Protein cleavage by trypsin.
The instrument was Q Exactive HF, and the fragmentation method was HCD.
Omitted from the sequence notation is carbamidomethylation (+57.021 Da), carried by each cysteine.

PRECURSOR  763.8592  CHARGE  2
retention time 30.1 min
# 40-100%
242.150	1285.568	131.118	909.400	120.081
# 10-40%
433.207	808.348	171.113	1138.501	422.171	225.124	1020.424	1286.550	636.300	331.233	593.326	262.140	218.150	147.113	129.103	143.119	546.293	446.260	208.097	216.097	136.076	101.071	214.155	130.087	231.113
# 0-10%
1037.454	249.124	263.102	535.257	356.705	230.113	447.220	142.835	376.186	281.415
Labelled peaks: y1 (147.113) | y2 (262.140) | y3 (422.171) | y4 (535.257) | y5 (636.300) | y7 (808.348) | y8 (909.400) | y9 (1037.454) | y10 (1138.501) | y11 (1285.568) | b2 (242.150) | y1-H2O (129.103) | y1-NH3 (130.087) | y9-NH3 (1020.424) | b2-NH3 (225.124) | a2 (214.155) | internal TQ (230.113) | internal FT-H2O (231.113) | internal FT (249.124) | immonium Q (101.071) | immonium F (120.081)
Leading candidate: LQFTQTGDTLCDK
Chance of being right: 99%
Not ruled out: none in contention
Formula: C64H103N17O24S | Monoisotopic mass: 1525.7083 Da | Mass error: -2.9 ppm | Intensity explained: 62% | Bonds covered: 10 of 12 | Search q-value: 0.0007 | Precursor neutral mass: 1525.704 Da | Order not fixed by the main ion series: L1-Q2, G7-D8